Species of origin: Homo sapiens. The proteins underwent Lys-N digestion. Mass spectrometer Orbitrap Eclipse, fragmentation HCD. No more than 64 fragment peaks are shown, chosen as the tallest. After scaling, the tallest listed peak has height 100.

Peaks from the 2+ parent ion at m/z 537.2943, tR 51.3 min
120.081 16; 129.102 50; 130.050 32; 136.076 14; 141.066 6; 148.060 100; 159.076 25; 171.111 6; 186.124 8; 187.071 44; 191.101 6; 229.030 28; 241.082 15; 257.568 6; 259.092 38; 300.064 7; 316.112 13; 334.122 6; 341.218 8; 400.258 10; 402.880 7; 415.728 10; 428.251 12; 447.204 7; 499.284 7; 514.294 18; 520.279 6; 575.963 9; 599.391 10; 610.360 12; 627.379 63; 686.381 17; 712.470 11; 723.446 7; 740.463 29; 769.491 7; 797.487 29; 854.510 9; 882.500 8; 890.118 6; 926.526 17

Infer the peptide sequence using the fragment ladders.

With a charge of 2+, the precursor at m/z 537.2943 amounts to 1072.574 Da as a neutral molecule.

From the C-terminus, the y series, with water plus one proton (19.018) as its origin:
y1 148.060: +129.042 = E
y? 334.122: +186.062 = possibly W, or A + D, or E + G (order not shown)
y? 447.204: +113.082 = L/I
Delta mass, final y ion to intact peptide (MH+): 626.38 = an unresolved gap

b ladder (N-terminus first), start = proton (1.007):
b? 400.258: +399.251 = an unresolved gap
b? 514.294: +114.036 = N
b? 627.379: +113.085 = L/I
b? 740.463: +113.084 = L/I
b? 797.487: +57.024 = G
b? 926.526: +129.039 = E
(MH+ - H2O) less the final b ion: 129.04 = E

From these steps alone: {399.251}NLLGEE. Leu and Ile weigh the same, so both are written L.

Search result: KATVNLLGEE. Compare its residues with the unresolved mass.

KATV weighs 399.248, for the gap of 399.251.
Whole peptide: calculated 1072.576 Da, measured 1072.574.

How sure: 0.99
Identified fragments:
y1-H2O	130.05
y1	148.06
internal GE-CO	159.08
internal LG	171.11
internal GE	187.07
y2-H2O	259.09
y3-H2O	316.11
y3	334.12
internal NLL	341.22
b4	400.26
internal TVNL	428.25
y4	447.20
b5	514.29
b6-NH3	610.36
b6	627.38
a7	712.47
b7-NH3	723.45
b7	740.46
a8	769.49
b8	797.49
b9	926.53